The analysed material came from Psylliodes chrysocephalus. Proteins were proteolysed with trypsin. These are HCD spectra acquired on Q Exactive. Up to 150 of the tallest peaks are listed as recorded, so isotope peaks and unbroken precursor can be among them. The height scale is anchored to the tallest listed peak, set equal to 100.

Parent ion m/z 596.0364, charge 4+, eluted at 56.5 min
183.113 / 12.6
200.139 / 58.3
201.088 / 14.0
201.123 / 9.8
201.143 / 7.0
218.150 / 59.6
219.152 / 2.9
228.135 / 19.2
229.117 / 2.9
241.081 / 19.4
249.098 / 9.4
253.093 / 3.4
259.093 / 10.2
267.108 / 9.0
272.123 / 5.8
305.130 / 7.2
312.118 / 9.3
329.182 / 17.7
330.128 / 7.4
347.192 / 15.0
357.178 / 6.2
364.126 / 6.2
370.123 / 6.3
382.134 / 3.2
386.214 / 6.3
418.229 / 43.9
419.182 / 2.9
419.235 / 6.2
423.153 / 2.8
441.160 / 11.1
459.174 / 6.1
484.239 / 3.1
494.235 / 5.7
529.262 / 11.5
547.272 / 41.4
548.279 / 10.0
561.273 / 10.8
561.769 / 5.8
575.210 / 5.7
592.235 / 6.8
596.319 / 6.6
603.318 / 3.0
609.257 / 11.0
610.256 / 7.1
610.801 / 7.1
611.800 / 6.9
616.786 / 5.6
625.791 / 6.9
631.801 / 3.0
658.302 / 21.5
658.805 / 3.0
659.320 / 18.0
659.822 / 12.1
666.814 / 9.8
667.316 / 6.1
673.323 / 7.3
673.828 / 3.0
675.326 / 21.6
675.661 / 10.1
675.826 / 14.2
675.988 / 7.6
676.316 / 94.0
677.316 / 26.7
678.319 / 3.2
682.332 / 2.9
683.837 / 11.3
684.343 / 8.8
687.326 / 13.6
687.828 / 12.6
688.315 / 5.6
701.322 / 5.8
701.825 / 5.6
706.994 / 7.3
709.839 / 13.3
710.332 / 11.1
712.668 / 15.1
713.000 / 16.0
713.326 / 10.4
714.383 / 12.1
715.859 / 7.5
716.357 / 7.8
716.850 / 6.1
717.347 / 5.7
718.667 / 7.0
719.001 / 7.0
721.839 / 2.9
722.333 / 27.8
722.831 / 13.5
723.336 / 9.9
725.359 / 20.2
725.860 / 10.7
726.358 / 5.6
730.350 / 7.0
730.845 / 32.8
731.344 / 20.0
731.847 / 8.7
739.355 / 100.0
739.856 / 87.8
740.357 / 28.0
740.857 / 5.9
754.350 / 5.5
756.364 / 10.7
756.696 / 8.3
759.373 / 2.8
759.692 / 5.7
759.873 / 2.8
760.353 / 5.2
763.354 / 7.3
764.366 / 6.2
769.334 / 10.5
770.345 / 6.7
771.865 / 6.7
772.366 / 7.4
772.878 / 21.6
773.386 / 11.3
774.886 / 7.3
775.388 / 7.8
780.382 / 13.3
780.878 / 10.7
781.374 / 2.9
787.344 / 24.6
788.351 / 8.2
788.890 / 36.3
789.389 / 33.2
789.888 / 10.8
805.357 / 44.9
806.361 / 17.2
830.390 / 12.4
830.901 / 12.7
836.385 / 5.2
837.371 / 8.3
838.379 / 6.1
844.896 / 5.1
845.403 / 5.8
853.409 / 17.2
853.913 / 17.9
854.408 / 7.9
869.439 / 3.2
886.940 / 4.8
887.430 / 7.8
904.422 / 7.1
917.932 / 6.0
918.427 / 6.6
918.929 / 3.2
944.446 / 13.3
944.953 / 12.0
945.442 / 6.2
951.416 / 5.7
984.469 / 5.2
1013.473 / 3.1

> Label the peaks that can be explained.
200.14 [a(2)] | 201.09 [internal EA] | 201.12 [y(2)-NH3] | 201.14 [a(2) M+1] | 218.15 [y(2)] | 219.15 [y(2) M+1] | 228.14 [b(2)] | 229.12 [internal DL] | 241.08 [internal EE-H2O] | 249.10 [internal EH-H2O] | 253.09 [internal HD] | 259.09 [internal EE] | 267.11 [internal EH] | 272.12 [internal AEA] | 305.13 [b(5)++] | 312.12 [internal EEA-H2O] | 329.18 [a(3)] | 330.13 [internal EEA] | 347.19 [y(3)] | 357.18 [b(3)] | 364.13 [internal EHD-H2O] | 382.13 [internal EHD] | 418.23 [y(4)] | 419.24 [y(4) M+1] | 459.17 [internal EEEA] | 494.24 [b(4)] | 529.26 [y(5)-H2O] | 547.27 [y(5)] | 548.28 [y(5) M+1] | 592.24 [b(5)-NH3] | 609.26 [b(5)] | 610.26 [b(5) M+1] | 610.80 [b(10)++] | 658.30 [y(6)-H2O] | 659.32 [y(11)++] | 659.82 [y(11)++ M+1] | 666.81 [b(11)-NH3++] | 667.32 [b(11)-NH3++ M+1] | 675.33 [b(11)++] | 675.83 [b(11)++ M+1] | 676.32 [y(6)] | 677.32 [y(6) M+1] | 678.32 [y(6) M+2] | 715.86 [y(12)++] | 716.36 [y(12)++ M+1] | 718.67 [y(18)+++] | 719.00 [y(18)+++ M+1] | 730.35 [b(12)-H2O++] | 730.85 [b(12)-NH3++] | 731.34 [b(12)-NH3++ M+1] | 731.85 [b(12)-NH3++ M+2] | 739.36 [b(12)++] | 739.86 [b(12)++ M+1] | 740.36 [b(12)++ M+2] | 740.86 [b(12)++ M+3] | 756.36 [y(19)+++] | 756.70 [y(19)+++ M+1] | 772.88 [y(13)++] | 773.39 [y(13)++ M+1] | 780.38 [b(13)-NH3++] | 780.88 [b(13)-NH3++ M+1] | 781.37 [b(13)-NH3++ M+2] | 787.34 [y(7)-H2O] | 788.35 [y(7)-H2O M+1] | 788.89 [b(13)++] | 789.39 [b(13)++ M+1] | 789.89 [b(13)++ M+2] | 805.36 [y(7)] | 806.36 [y(7) M+1] | 830.39 [y(14)++] | 837.37 [b(7)] | 838.38 [b(7) M+1] | 844.90 [b(14)-NH3++] | 845.40 [b(14)-NH3++ M+1] | 853.41 [b(14)++] | 853.91 [b(14)++ M+1] | 854.41 [b(14)++ M+2] | 886.94 [y(15)++] | 904.42 [y(8)] | 917.93 [b(15)++] | 918.43 [b(15)++ M+1] | 918.93 [b(15)++ M+2] | 944.45 [y(16)++] | 944.95 [y(16)++ M+1] | 951.42 [b(8)]

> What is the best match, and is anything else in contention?
* NLEHDLDNIREQVEEEAEAK, probability 99%